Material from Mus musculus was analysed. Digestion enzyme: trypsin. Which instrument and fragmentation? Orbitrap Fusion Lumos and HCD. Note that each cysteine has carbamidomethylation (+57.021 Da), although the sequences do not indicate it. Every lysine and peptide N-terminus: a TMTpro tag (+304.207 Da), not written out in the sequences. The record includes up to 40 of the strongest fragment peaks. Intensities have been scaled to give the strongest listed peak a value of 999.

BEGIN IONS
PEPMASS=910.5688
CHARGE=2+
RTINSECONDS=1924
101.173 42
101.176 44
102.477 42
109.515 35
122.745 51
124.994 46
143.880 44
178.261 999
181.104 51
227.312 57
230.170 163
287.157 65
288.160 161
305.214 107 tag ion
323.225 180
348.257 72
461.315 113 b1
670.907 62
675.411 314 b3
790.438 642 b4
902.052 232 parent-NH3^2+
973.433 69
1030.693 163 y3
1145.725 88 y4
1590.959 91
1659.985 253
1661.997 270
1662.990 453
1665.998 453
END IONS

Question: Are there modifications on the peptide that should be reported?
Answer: None to report.

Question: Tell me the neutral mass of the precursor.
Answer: Neutral mass: 1819.123 Da; formula: (m/z − 1.00728) × 2.

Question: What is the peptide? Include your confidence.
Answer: RVDDFKK (85%)

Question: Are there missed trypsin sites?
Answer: The missed-cleavage count is 2, with no cut after R1 and K6.

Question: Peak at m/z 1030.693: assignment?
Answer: The ion y3 accounts for m/z 1030.693: the last 3 residues (FKK), charge 1+.

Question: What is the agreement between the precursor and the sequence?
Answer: That is an error of +5.1 ppm, since the calculated m/z is 910.5642.

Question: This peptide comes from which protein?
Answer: Caveolae-associated protein 1 (Cavin1, O54724), residues 230 to 236.